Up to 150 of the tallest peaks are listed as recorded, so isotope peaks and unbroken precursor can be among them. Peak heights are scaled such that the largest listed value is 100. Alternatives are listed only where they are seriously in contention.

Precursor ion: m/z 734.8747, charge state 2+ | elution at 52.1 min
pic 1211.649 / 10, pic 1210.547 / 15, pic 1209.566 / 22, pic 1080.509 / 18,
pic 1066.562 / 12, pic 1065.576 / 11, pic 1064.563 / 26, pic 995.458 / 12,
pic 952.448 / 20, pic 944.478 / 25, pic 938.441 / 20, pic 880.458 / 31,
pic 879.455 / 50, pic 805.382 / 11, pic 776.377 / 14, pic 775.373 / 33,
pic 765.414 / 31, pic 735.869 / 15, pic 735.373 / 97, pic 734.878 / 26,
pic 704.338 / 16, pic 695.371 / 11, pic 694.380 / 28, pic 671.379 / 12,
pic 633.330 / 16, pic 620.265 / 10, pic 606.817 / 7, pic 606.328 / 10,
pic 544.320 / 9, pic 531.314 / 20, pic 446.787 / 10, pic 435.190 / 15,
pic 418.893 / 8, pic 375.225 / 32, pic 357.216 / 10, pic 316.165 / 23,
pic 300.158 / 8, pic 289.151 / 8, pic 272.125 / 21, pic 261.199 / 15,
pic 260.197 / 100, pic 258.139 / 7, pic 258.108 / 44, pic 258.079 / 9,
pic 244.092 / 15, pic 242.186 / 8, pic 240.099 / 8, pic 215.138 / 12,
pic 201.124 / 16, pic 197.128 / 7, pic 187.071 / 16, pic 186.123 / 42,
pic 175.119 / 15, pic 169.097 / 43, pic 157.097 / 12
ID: GAEFK[+57.0215]NAYGVDIK, high
PTMs: carbamidomethylation on K5; Theoretical neutral mass: 1467.7358 Da; Precursor mass error: -0.6 ppm; Share of listed intensity explained: 54%; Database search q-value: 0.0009; Protein: Thiol peroxidase (tpx, Q1LIT6); Protein positions: 110-122; Order taken from the database: G1-E3, I12-K13
Fragment matches: internal GV (157.097) | b3-18 (240.099) | y2-18 (242.186) | b3 (258.108) | y2 (260.197) | y2 M+1 (261.199) | internal GVD (272.125) | y3-18 (357.216) | y3 (375.225) | internal YGVD (435.190) | y5 (531.314) | y10^2+ (606.328) | y6 (694.380) | b6 (704.338) | p^2+ (734.878) | y7 (765.414) | b7 (775.373) | b7 M+1 (776.377) | y8 (879.455) | y8 M+1 (880.458) | b8 (938.441) | b9 (995.458) | y9 (1064.563) | b11 (1209.566) | y10 (1211.649)

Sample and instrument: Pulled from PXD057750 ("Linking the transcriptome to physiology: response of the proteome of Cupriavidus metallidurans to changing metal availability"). Derived from Cupriavidus metallidurans CH34. The proteins were cleaved with trypsin. Precursors were fragmented using HCD; instrument: Orbitrap Exploris 480.